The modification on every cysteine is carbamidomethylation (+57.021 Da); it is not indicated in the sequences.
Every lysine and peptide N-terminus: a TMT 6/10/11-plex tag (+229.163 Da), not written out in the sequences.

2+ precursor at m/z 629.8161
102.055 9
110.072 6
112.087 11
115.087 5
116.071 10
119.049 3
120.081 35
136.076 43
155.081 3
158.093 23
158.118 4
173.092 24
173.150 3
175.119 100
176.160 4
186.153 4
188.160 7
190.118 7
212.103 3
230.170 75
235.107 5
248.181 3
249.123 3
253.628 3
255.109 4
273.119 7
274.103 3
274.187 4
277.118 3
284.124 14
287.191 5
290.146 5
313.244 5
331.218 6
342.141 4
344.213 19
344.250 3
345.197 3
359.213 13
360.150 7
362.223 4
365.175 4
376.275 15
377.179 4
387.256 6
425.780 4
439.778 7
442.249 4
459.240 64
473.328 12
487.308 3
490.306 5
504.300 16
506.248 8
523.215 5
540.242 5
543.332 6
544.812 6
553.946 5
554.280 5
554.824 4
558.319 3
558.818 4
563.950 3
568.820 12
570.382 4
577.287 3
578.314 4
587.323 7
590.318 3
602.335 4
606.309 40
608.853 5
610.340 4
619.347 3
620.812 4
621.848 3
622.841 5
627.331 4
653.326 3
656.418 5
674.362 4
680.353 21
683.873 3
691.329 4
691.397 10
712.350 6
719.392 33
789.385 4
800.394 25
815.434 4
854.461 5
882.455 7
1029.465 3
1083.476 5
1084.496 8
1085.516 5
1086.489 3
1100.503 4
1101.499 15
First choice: GGDFLYSDR
Estimated confidence: very strong, 99%
Alternatives: none
Modified residues: only the fixed ones
Monoisotopic mass: 1257.6193 Da
Precursor mass error: -1.3 ppm
Explained intensity: 55%
Protein match: Copper homeostasis protein cutC homolog (Cutc, Q9D8X1)
Measured neutral mass: 1257.618 Da
Residues whose order the peaks leave open: none
Peak labels: 175.119 = y1, 230.170 = intact tag, 459.240 = b3, 136.076 = Imm-Y, 606.309 = b4, 120.081 = Imm-F, 719.392 = b5, 800.394 = y6, 158.093 = y1-NH3, 344.213 = b2, 112.087 = Imm-R-NH3, 691.397 = a5, 882.455 = b6, 273.119 = y2-NH3, 360.150 = y3-NH3, 523.215 = y4-NH3, 854.461 = a6, 540.242 = y4, 290.146 = y2, 287.191 = b1, 377.179 = y3, 620.812 = prec-H2O(2+), 578.314 = a4, 653.326 = y5

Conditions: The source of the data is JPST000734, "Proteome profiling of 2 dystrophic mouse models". Derived from Mus musculus. Sample conditions: strain: C57BL/6 background; material: tibialis anterior muscle; health: mixed: healthy and Duchenne muscular dystrophy models; time: 16 weeks of age; multiplexed genotypes: wild type, mdx, mdx52 (3 mice each); fraction: IEF fraction 21. The protease used was trypsin. Acquired on Q Exactive with HCD.